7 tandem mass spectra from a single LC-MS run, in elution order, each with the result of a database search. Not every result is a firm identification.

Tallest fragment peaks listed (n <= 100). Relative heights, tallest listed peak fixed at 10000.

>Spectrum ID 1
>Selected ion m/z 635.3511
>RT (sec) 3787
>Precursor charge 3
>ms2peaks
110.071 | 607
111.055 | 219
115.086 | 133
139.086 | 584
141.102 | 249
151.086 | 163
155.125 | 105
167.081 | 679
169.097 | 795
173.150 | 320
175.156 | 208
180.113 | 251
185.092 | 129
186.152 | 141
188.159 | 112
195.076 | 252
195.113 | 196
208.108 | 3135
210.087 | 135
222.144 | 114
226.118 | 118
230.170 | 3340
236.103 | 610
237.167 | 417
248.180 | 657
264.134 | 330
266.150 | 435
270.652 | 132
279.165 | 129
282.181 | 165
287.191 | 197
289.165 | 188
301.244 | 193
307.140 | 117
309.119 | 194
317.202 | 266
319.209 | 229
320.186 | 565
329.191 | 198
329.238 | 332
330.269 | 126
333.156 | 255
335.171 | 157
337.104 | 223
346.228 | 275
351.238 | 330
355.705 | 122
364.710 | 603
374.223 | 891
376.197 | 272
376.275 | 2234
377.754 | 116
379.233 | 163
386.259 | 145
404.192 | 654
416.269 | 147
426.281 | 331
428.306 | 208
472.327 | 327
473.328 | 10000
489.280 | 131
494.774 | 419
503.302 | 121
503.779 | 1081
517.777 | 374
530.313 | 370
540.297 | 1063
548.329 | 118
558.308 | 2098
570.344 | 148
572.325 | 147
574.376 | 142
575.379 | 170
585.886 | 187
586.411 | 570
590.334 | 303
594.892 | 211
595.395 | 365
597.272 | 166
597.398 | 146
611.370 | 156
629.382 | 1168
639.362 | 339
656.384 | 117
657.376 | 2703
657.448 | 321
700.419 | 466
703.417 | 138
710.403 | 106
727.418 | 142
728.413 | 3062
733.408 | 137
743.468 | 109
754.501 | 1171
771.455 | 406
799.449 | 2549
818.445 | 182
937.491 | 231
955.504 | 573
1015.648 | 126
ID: [+229.1629]-GSPSVAASS[+79.9663]PPAIPK[+229.1629] (moderate) or [+229.1629]-GSPSVAAS[+79.9663]SPPAIPK[+229.1629] (very weak)
Same sequence; the site is what is uncertain.
From protein: Zinc finger protein 592 (ZNF592, Q92610)
Protein's organism: Homo sapiens
Marked peaks, taking the likeliest candidate:
mz,ion
376.275,y1+
473.328,y2+
237.167,y2++
586.411,y3+
657.448,y4+
754.501,y5+
377.754,y5++
426.281,y6++
287.191,b1+
374.223,b2+
558.308,b4+
657.376,b5+
728.413,b6+
799.449,b7+
540.297,b4-H2O+
639.362,b5-H2O+
710.403,b6-H2O+
955.504,b9-H3PO4+
346.228,a2+
530.313,a4+
629.382,a5+
700.419,a6+
771.455,a7+
141.102,internal PA-CO
167.081,internal SP-H2O
169.097,internal PA
185.092,internal SP
195.113,internal PP
266.150,internal PPA
282.181,internal PAI
379.233,internal PPAI
230.170,tag ion

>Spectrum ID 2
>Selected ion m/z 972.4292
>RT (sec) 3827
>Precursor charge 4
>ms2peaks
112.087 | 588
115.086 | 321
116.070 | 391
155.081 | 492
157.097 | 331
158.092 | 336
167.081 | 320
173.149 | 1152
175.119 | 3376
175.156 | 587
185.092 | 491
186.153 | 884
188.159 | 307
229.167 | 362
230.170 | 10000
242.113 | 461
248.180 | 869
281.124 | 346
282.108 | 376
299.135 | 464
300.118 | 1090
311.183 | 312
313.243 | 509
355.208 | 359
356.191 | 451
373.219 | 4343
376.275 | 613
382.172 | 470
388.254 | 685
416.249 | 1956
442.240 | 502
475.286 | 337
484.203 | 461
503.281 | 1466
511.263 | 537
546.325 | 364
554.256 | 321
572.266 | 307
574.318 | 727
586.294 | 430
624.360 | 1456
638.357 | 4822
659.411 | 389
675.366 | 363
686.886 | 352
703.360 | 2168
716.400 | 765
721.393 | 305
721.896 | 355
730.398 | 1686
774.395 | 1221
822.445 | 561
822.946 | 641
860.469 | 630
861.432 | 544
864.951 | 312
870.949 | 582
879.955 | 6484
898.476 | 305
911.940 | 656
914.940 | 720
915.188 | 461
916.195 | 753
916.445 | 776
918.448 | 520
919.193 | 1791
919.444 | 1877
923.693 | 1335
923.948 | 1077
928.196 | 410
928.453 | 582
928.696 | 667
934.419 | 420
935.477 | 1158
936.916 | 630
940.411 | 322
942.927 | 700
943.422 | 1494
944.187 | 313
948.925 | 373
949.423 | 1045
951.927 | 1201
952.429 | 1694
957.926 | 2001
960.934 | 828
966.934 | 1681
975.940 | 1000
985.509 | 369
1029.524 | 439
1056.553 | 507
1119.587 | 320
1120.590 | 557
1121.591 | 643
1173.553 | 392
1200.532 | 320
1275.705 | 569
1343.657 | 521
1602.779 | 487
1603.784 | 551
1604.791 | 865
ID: [+229.1629]-WSAEASGK[+229.1629]PS[+79.9663]PSDPGSGTATMMNSSSRGSS[+79.9663]PTR (very weak) or [+229.1629]-WSAEASGK[+229.1629]PSPSDPGSGTATMMNS[+79.9663]SSRGSS[+79.9663]PTR (very weak) or [+229.1629]-WSAEASGK[+229.1629]PSPS[+79.9663]DPGSGTATMMNSSSRGSS[+79.9663]PTR (very weak) or [+229.1629]-WSAEASGK[+229.1629]PSPSDPGS[+79.9663]GTATMMNSSSRGSS[+79.9663]PTR (very weak)
Same sequence; the site is what is uncertain.
Marked peaks, taking the likeliest candidate:
mz,ion
175.119,y1+
373.219,y3+
416.249,b1+
503.281,b2+
574.318,b3+
703.360,b4+
774.395,b5+
861.432,b6+
918.448,b7+
1275.705,b8+
638.357,b8++
686.886,b9++
158.092,y1-NH3+
355.208,y3-H2O+
356.191,y3-NH3+
442.240,y4-H3PO4+
586.294,y6-H3PO4+
975.940,y20-H3PO4++
721.393,b10-H3PO4++
870.949,b13-H3PO4++
388.254,a1+
475.286,a2+
546.325,a3+
675.366,a4+
242.113,internal PGS
282.108,internal PSD-H2O
299.135,internal PGSG
300.118,internal PSD
112.087,imm R-NH3
230.170,tag ion
721.896,b10-H3PO4++ iso1

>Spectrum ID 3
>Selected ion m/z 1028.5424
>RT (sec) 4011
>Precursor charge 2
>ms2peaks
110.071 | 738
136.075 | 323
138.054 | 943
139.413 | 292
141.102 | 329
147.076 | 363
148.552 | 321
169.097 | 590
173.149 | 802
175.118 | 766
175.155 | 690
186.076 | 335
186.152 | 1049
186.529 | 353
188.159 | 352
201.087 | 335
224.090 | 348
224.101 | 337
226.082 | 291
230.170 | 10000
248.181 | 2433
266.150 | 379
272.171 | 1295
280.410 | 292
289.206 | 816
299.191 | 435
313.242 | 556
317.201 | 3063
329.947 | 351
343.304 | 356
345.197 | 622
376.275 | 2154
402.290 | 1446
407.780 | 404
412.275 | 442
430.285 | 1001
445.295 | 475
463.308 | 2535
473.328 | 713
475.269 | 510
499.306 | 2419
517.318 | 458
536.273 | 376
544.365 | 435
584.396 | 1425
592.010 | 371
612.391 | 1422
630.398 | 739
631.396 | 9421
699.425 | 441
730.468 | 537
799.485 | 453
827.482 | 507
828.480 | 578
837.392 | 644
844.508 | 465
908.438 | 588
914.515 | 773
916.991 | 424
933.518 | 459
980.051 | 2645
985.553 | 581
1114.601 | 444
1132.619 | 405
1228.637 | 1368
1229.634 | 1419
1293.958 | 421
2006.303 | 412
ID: [+229.1629]-SISLS[+79.9663]QSAENVPASK[+229.1629] (moderate) or [+229.1629]-SISLSQS[+79.9663]AENVPASK[+229.1629] (very weak)
Same sequence; the site is what is uncertain.
From protein: Guanine nucleotide exchange factor subunit RIC1 (RIC1, Q4ADV7)
Protein's organism: Homo sapiens
Marked peaks, taking the likeliest candidate:
mz,ion
376.275,y1+
463.308,y2+
631.396,y4+
730.468,y5+
844.508,y6+
317.201,b1+
430.285,b2+
517.318,b3+
630.398,b4+
445.295,y2-H2O+
412.275,b2-H2O+
499.306,b3-H2O+
612.391,b4-H2O+
699.425,b5-H3PO4+
827.482,b6-H3PO4+
908.438,b6-NH3+
914.515,b7-H3PO4+
985.553,b8-H3PO4+
1114.601,b9-H3PO4+
1228.637,b10-H3PO4+
289.206,a1+
402.290,a2+
141.102,internal PA-CO
169.097,internal PA
201.087,internal AE
230.170,tag ion
1229.634,b10-H3PO4+ iso1

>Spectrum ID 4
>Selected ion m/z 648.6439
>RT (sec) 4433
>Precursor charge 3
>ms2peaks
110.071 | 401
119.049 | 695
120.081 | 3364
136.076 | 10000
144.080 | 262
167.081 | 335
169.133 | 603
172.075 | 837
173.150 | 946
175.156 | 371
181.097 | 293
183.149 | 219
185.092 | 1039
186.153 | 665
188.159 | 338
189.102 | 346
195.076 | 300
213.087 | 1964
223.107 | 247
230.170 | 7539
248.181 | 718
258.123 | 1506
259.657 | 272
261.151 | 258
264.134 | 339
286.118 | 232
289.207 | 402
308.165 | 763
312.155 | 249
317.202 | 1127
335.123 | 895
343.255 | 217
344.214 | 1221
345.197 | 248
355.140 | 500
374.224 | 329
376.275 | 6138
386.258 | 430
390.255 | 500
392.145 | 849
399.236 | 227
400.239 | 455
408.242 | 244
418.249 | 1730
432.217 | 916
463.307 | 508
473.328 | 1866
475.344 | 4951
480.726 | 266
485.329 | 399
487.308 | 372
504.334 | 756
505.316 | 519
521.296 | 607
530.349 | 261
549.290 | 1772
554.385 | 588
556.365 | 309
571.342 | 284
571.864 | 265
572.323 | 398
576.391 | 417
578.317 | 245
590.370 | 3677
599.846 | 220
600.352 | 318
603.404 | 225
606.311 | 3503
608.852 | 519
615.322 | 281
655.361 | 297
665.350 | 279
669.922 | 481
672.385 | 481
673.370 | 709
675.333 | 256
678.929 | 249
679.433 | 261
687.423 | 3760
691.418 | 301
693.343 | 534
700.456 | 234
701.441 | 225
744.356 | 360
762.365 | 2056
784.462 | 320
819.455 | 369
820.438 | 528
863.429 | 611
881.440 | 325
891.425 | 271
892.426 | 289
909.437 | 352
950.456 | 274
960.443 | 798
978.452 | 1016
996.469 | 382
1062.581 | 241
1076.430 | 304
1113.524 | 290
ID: [+229.1629]-STMGSS[+79.9663]FSYPDVK[+229.1629] (strong) or [+229.1629]-STMGSSFS[+79.9663]YPDVK[+229.1629] (very weak)
Same sequence; the site is what is uncertain.
Theoretical neutral mass: 1942.9153 Da
Explained intensity: 64%
From protein: Keratinocyte differentiation factor 1 (KDF1, Q8NAX2)
Protein's organism: Homo sapiens
Marked peaks, taking the likeliest candidate:
mz,ion
376.275,y1+
475.344,y2+
590.370,y3+
687.423,y4+
344.214,y4++
317.202,b1+
418.249,b2+
549.290,b3+
606.311,b4+
693.343,b5+
400.239,b2-H2O+
675.333,b5-H2O+
762.365,b6-H3PO4+
909.437,b7-H3PO4+
996.469,b8-H3PO4+
1076.430,b8-H2O+
289.207,a1+
390.255,a2+
521.296,a3+
578.317,a4+
665.350,a5+
185.092,internal PD-CO
213.087,internal PD
312.155,internal PDV
120.081,imm F
136.076,imm Y
230.170,tag ion

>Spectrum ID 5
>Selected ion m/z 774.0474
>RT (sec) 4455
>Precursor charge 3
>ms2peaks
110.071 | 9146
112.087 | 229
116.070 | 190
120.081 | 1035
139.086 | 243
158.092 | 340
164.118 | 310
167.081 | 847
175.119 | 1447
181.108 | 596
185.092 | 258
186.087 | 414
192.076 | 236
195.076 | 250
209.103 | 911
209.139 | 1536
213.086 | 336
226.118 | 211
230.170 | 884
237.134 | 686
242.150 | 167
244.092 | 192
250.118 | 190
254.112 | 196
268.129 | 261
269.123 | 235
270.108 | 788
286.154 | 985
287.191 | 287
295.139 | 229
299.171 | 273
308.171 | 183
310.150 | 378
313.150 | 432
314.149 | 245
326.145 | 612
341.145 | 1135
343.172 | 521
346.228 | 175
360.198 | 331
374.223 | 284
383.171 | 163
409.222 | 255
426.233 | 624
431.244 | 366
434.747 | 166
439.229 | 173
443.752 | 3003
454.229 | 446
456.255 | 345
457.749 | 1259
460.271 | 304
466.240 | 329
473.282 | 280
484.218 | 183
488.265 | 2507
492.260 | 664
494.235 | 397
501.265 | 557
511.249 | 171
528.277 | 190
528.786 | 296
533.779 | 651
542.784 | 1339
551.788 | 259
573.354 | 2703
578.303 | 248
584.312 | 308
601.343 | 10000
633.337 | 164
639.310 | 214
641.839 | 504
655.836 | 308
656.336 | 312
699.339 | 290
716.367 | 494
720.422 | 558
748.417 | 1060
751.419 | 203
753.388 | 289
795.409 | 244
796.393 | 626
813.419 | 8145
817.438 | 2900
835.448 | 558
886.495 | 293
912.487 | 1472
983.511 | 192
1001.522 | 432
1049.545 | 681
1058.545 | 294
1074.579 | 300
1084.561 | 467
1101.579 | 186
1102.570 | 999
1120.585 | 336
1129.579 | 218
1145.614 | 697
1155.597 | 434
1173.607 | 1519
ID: [+229.1629]-GSGGLFS[+79.9663]PSTAHVPDGALGQR (moderate) or [+229.1629]-GSGGLFSPS[+79.9663]TAHVPDGALGQR (very weak)
Same sequence; the site is what is uncertain.
From protein: 182 kDa tankyrase-1-binding protein (TNKS1BP1, Q9C0C2)
Protein's organism: Homo sapiens
Marked peaks, taking the likeliest candidate:
mz,ion
175.119,y1+
360.198,y3+
473.282,y4+
716.367,y7+
813.419,y8+
912.487,y9+
1049.545,y10+
1120.585,y11+
287.191,b1+
374.223,b2+
431.244,b3+
488.265,b4+
601.343,b5+
748.417,b6+
158.092,y1-NH3+
286.154,y2-NH3+
343.172,y3-NH3+
456.255,y4-NH3+
584.312,y6-NH3+
699.339,y7-NH3+
795.409,y8-H2O+
796.393,y8-NH3+
551.788,y11-H2O++
817.438,b7-H3PO4+
1001.522,b9-H3PO4+
1102.570,b10-H3PO4+
1173.607,b11-H3PO4+
655.836,b12-H3PO4++
346.228,a2+
460.271,a4+
573.354,a5+
720.422,a6+
167.081,internal PS-H2O
181.108,internal AH-CO
185.092,internal PS
186.087,internal GQ
209.103,internal AH
209.139,internal HV-CO
213.086,internal PD
237.134,internal HV
242.150,internal GAL
244.092,internal DGA
270.108,internal PDG
299.171,internal LGQ
308.171,internal AHV
310.150,internal TAH
341.145,internal PDGA
454.229,internal PDGAL
494.235,internal PSTAH
511.249,internal PDGALG
110.071,imm H
112.087,imm R-NH3
120.081,imm F
230.170,tag ion
656.336,b12-H3PO4++ iso1

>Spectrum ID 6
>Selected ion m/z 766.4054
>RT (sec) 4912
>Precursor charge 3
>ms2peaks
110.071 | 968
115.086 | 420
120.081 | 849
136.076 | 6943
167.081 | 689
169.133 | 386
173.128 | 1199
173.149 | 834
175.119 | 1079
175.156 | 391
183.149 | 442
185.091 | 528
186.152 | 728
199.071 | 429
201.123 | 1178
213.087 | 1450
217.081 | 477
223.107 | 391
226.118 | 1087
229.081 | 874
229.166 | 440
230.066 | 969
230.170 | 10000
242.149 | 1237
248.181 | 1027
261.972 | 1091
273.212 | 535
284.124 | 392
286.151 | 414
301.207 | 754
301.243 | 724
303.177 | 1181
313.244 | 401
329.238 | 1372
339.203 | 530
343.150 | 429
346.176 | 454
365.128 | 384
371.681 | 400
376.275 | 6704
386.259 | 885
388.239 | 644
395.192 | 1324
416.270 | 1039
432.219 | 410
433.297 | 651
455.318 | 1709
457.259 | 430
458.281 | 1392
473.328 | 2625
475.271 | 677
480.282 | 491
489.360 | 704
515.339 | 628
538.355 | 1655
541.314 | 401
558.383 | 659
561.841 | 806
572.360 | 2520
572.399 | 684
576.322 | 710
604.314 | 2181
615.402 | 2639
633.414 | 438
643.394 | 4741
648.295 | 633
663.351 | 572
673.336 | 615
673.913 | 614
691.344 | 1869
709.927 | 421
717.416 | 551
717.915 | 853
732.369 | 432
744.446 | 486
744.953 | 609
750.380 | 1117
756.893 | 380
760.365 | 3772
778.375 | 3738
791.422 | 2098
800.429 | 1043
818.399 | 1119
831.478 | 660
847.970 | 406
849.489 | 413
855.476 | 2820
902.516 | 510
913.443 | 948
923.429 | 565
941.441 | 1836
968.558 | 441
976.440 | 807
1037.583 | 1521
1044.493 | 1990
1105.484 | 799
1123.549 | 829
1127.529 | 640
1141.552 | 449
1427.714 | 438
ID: [+229.1629]-VSVGAPDLS[+79.9663]LEASEGSIK[+229.1629] (weak) or [+229.1629]-VSVGAPDLSLEASEGS[+79.9663]IK[+229.1629] (very weak) or [+229.1629]-VSVGAPDLSLEAS[+79.9663]EGSIK[+229.1629] (very weak)
Same sequence; the site is what is uncertain.
From protein: Neuroblast differentiation-associated protein AHNAK (AHNAK, Q09666)
Protein's organism: Homo sapiens
Marked peaks, taking the likeliest candidate:
mz,ion
376.275,y1+
489.360,y2+
633.414,y4+
849.489,y6+
329.238,b1+
416.270,b2+
515.339,b3+
572.360,b4+
643.394,b5+
855.476,b7+
968.558,b8+
558.383,y3-H2O+
615.402,y4-H2O+
744.446,y5-H2O+
831.478,y6-H2O+
902.516,y7-H2O+
1037.583,b9-H3PO4+
301.243,a1+
226.118,internal GAP
284.124,internal APD
230.170,tag ion

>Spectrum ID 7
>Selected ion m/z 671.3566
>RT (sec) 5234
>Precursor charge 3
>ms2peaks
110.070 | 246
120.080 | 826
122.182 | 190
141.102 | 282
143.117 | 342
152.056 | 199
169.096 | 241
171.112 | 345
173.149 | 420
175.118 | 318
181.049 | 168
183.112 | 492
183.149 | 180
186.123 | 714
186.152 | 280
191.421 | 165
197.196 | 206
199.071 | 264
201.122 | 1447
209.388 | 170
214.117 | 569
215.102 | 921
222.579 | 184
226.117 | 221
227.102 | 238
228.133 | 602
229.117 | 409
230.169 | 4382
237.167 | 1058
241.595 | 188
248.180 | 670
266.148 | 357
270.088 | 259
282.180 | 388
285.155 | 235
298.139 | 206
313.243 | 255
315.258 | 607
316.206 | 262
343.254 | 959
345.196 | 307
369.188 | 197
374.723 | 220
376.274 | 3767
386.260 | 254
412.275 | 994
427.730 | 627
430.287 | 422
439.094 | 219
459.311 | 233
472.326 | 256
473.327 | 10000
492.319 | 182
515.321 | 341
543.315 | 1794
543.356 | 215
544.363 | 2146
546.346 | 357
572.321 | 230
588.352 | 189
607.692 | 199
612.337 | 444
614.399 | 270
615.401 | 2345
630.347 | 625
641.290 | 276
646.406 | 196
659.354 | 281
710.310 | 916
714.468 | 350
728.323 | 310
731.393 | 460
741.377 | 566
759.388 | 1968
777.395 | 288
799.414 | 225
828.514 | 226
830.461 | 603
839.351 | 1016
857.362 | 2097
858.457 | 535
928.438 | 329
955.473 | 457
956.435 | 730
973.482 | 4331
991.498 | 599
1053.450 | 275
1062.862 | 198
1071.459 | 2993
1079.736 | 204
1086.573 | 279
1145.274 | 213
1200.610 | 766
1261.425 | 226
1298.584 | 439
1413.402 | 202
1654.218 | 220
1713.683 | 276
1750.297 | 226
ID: [+229.1629]-IS[+79.9663]MSEVDLNVAAPK[+229.1629] (very strong)
Theoretical neutral mass: 2011.0467 Da
Explained intensity: 75%
From protein: Neuroblast differentiation-associated protein AHNAK (AHNAK, Q09666)
Protein's organism: Homo sapiens
Marked peaks:
mz,ion
376.274,y1+
473.327,y2+
237.167,y2++
544.363,y3+
615.401,y4+
714.468,y5+
828.514,y6+
343.254,b1+
641.290,b3+
728.323,b4+
857.362,b5+
956.435,b6+
1071.459,b7+
1298.584,b9+
412.275,b2-H3PO4+
543.315,b3-H3PO4+
630.347,b4-H3PO4+
710.310,b4-H2O+
759.388,b5-H3PO4+
839.351,b5-H2O+
858.457,b6-H3PO4+
973.482,b7-H3PO4+
1053.450,b7-H2O+
1086.573,b8-H3PO4+
1200.610,b9-H3PO4+
315.258,a1+
928.438,a6+
141.102,internal AP-CO
143.117,internal VA-CO
169.096,internal AP
171.112,internal VA
186.123,internal NV-CO
201.122,internal EV-CO
214.117,internal NV
215.102,internal VD
228.133,internal LN
229.117,internal EV
285.155,internal NVA
230.169,tag ion

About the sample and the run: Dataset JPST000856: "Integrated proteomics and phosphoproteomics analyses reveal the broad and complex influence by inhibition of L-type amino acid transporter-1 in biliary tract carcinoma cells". The biological material was derived from Homo sapiens. Sample conditions: strain: HuCCT1; material: biliary tract cancer cells; extract: IMAC phosphopeptide enrichment. The proteins had been digested by trypsin. Instrument for these spectra: Q Exactive.